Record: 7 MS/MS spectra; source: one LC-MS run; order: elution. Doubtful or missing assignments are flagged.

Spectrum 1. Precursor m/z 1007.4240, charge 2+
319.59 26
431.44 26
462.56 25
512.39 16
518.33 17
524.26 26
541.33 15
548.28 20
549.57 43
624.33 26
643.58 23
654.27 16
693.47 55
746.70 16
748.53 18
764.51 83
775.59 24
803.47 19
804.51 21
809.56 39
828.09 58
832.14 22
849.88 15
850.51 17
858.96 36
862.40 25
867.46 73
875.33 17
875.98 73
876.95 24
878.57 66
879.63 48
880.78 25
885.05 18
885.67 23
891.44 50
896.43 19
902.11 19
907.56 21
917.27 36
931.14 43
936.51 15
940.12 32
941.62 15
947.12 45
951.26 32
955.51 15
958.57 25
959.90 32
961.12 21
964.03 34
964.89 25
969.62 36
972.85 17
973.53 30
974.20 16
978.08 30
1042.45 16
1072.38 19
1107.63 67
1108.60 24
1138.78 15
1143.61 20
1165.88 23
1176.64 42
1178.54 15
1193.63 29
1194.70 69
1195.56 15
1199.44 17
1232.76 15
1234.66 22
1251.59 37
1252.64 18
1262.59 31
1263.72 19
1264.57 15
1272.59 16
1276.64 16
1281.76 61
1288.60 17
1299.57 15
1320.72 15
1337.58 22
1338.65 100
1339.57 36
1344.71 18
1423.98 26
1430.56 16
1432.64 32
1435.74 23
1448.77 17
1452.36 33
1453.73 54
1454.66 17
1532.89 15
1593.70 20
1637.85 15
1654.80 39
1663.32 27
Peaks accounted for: 462.56 y5; 549.57 y6 +S; 693.47 y8 +GS; 764.51 y9 +A; 1107.63 y12 +NNN[+0.9840]; 1194.70 y13 +S; 1281.76 y14 +S; 1338.65 y15 +G; 907.56 b9; 1320.72 y15-H2O; 1435.74 y16-NH3; 431.44 b4-NH3; 803.47 b8-NH3; 1232.76 b12-H2O; 1448.77 b15-NH3; 1108.60 y12 M+1; 1195.56 y13 M+1; 1339.57 y15 M+1
Assignment: FVNSNNGSSNNN[+0.9840]AGSSGSGNK
Probability: 55%
Also possible: FVNSNNGSSNN[+0.9840]NAGSSGSGNK, probability 20%; FVNSNNGSSN[+0.9840]NNAGSSGSGNK, probability 15%; FVNSNN[+0.9840]GSSNNNAGSSGSGNK, probability 5%
Protein: LP18708p (nocte, Q9W2U7) | Protein positions: 165-185

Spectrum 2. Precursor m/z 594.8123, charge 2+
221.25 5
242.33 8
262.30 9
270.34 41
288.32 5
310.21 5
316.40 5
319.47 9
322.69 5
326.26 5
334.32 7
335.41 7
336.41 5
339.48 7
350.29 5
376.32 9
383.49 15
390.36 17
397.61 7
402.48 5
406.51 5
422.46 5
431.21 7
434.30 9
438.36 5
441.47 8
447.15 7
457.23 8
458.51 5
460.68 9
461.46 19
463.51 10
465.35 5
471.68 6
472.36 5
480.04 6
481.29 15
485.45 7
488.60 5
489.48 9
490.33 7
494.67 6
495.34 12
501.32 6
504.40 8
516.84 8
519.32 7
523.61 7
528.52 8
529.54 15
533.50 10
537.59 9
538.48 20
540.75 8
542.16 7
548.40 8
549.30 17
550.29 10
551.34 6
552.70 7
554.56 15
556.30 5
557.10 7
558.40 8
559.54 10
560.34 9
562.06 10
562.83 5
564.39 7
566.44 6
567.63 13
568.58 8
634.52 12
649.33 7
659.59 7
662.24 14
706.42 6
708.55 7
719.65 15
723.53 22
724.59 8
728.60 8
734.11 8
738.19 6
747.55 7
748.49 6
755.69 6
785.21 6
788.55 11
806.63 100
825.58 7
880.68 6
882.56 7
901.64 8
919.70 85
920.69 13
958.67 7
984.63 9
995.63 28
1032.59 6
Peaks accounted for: 262.30 y2 +SR; 390.36 y3 +Q; 461.46 y4 +A; 719.65 y6 +EE; 806.63 y7 +S; 919.70 y8 +I; 460.68 y8^2; 538.48 y9^2 +K[+27.9949]; 270.34 b2 +LK[+27.9949]; 383.49 b3 +I; 728.60 b6 +SEE; 788.55 y7-H2O; 901.64 y8-H2O; 242.33 a2; 920.69 y8 M+1
Assignment: LK[+27.9949]ISEEAQSR
Probability: 75%
Also possible: [+27.9949]-LKISEEAQSR, probability 10%
Protein: Period circadian protein (per, P07663) | Protein positions: 513-522

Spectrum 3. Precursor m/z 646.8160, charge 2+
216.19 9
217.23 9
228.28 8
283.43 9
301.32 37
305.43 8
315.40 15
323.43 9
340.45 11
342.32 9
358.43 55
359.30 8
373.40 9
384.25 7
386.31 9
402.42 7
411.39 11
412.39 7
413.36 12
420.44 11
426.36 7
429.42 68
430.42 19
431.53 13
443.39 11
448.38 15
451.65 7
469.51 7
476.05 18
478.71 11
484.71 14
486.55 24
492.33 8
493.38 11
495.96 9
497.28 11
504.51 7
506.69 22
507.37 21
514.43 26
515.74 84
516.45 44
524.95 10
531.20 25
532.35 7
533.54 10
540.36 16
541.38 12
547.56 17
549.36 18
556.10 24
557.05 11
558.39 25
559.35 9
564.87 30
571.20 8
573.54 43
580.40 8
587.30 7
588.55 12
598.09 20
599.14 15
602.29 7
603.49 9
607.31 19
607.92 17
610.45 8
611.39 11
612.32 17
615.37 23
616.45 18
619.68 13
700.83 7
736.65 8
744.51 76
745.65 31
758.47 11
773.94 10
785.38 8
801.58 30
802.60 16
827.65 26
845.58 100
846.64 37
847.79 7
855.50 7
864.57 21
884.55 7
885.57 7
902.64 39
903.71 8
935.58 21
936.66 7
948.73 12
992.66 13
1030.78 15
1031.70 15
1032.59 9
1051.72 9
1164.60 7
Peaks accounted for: 301.32 y3 +PGK; 358.43 y4 +G; 429.42 y5 +A; 558.39 y6 +E; 744.51 y7 +W; 845.58 y8 +T; 1030.78 y9 +K[+57.0215]; 515.74 y9^2; 573.54 y10^2 +D; 448.38 b3 +FDK[+57.0215]; 549.36 b4 +T; 864.57 b6 +WE; 935.58 b7 +A; 992.66 b8 +G; 420.44 a3; 359.30 y4 M+1; 559.35 y6 M+1; 745.65 y7 M+1; 846.64 y8 M+1; 936.66 b7 M+1
Assignment: FDK[+57.0215]TWEAGPGK
Probability: 70%
Also possible: another sequence or form, probability 30%

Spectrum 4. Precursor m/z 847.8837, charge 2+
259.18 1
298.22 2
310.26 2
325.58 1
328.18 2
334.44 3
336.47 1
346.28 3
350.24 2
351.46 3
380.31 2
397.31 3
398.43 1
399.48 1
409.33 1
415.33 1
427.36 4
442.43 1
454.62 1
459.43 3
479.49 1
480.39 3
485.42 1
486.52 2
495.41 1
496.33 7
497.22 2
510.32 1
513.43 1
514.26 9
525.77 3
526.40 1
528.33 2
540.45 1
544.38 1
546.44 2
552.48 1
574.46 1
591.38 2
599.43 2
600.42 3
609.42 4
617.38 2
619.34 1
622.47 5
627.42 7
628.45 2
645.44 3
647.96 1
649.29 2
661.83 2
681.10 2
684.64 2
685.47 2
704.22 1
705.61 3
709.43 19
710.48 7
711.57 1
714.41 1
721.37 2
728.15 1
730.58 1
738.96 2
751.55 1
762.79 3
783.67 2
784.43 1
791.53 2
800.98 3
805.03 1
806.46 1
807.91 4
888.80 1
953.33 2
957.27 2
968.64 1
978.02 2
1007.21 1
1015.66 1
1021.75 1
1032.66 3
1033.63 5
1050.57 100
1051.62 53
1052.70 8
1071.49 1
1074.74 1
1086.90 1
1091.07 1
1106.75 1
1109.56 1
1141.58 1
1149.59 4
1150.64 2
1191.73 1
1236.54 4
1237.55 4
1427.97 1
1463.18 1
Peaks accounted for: 622.47 y4; 709.43 y5 +S; 1050.57 y8 +PEN[+0.9840]; 525.77 y8^2; 1149.59 y9 +V; 1236.54 y10 +S; 459.43 b4; 546.44 b5 +S; 645.44 b6 +V; 1032.66 y8-H2O; 627.42 b6-H2O; 617.38 a6; 628.45 b6-H2O M+1; 710.48 y5 M+1; 1051.62 y8 M+1; 1150.64 y9 M+1; 1237.55 y10 M+1
Assignment: LSEESVPEN[+0.9840]SHYFR
Probability: 95%
Mods: deamidation on N9 | Formula: C74H107N19O27 | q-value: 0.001

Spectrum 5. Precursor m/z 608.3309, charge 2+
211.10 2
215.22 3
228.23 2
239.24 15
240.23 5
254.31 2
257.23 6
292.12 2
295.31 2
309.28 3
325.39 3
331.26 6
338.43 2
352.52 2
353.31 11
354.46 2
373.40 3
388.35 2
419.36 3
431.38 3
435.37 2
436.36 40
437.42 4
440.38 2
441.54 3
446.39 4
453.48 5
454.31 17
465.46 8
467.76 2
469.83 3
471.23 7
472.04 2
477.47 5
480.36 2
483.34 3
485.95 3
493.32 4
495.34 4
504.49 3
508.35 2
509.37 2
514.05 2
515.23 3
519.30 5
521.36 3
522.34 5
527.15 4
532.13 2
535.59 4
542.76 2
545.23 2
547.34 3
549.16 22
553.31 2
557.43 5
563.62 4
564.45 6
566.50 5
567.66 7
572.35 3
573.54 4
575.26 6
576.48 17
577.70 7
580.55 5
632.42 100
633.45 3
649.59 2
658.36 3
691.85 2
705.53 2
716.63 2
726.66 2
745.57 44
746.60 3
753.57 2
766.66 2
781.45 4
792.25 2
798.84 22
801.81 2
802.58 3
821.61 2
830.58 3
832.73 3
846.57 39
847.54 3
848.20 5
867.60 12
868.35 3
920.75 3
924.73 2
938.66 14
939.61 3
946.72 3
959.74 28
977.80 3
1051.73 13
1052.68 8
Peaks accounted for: 331.26 y3 +AIK; 446.39 y4 +D; 632.42 y6 +GT[+27.9949]; 745.57 y7 +L; 846.57 y8 +T; 959.74 y9 +L; 257.23 b2 +QQ; 557.43 y5-H2O; 239.24 b2-H2O; 353.31 b3-NH3; 454.31 b4-NH3; 566.50 b5-H2O; 867.60 b8-H2O; 938.66 b9-H2O; 1051.73 b10-H2O; 354.46 b3-NH3 M+1; 633.45 y6 M+1; 746.60 y7 M+1; 847.54 y8 M+1
Assignment: QQLTLGT[+27.9949]DAIK
Probability: 90%
Mods: formylation on T7 | Formula: C52H90N14O19 | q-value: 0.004

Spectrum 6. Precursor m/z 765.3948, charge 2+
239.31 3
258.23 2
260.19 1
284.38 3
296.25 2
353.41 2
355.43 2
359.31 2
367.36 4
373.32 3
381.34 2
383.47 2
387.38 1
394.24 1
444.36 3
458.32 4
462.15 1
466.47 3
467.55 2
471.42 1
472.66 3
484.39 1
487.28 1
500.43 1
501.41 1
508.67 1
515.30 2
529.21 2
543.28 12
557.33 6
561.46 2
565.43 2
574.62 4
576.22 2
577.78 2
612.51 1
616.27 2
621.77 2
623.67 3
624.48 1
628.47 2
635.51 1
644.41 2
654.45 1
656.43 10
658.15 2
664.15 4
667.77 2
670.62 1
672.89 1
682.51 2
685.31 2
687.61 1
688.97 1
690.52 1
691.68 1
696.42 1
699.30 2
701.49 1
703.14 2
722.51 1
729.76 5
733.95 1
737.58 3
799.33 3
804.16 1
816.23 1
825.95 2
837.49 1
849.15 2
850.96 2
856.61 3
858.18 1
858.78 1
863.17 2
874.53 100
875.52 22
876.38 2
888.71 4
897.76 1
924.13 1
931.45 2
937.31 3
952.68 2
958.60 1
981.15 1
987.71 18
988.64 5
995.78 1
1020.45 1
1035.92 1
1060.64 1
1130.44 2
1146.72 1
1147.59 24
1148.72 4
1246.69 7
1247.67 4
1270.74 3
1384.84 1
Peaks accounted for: 874.53 y7; 987.71 y8 +I; 1147.59 y9 +C[+57.0215]; 1246.69 y10 +V; 284.38 b3 +IAV; 383.47 b4 +V; 656.43 b6 +C[+57.0215]I; 1270.74 b11; 856.61 y7-H2O; 355.43 a4; 628.47 a6; 543.28 b5 or y4-H2O; 875.52 y7 M+1; 988.64 y8 M+1; 1148.72 y9 M+1; 1247.67 y10 M+1
Assignment: IAVVC[+57.0215]IPSED[+57.0215]ELK
Probability: 35%
Also possible: IAVVC[+57.0215]IPSEDE[+57.0215]LK, probability 30%; IAVVC[+57.0215]IPSE[+57.0215]DELK, probability 10%; another sequence or form, probability 25%

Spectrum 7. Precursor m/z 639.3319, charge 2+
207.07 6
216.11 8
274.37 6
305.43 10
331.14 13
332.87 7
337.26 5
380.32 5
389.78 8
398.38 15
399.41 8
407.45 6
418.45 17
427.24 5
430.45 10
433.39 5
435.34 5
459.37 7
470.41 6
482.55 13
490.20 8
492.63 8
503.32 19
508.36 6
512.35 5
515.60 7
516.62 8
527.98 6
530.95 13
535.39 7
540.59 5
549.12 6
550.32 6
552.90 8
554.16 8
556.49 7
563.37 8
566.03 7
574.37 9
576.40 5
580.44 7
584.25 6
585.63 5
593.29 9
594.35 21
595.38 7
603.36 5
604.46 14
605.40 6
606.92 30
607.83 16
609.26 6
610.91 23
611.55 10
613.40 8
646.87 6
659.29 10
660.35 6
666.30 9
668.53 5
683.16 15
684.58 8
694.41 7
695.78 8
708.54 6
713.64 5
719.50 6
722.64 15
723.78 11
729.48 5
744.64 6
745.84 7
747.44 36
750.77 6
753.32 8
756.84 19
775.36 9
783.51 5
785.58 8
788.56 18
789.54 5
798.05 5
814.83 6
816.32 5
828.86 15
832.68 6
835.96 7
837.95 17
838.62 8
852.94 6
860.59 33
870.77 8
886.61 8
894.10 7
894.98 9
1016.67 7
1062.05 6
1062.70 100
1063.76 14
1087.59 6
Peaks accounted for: 305.43 y3 +SAK; 418.45 y4 +L; 860.59 y8; 1062.70 y10 +N[+0.9840]S; 216.11 b2 +SQ; 331.14 b3 +N[+0.9840]; 503.32 a5; 747.44 y7 or b7; 1063.76 y10 M+1
Assignment: SQN[+0.9840]SIESILSAK
Probability: 98%
Mods: deamidation on N3 | Formula: C53H92N14O22 | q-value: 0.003 | Protein: Discs large 5, isoform A (Dlg5, Q9VKG8) | Protein positions: 988-999

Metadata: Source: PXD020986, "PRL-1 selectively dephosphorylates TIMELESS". The sample originates from Drosophila melanogaster. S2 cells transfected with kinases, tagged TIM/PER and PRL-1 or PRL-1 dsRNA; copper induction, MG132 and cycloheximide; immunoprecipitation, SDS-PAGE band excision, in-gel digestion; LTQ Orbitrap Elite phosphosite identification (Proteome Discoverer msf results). Conditions of this sample: strain: S2; material: cells, immunoprecipitated gel band. Proteolysis: trypsin. Instrument and fragmentation method: LTQ Orbitrap Elite, CID. Expect fragment mass errors of up to 0.5 m/z.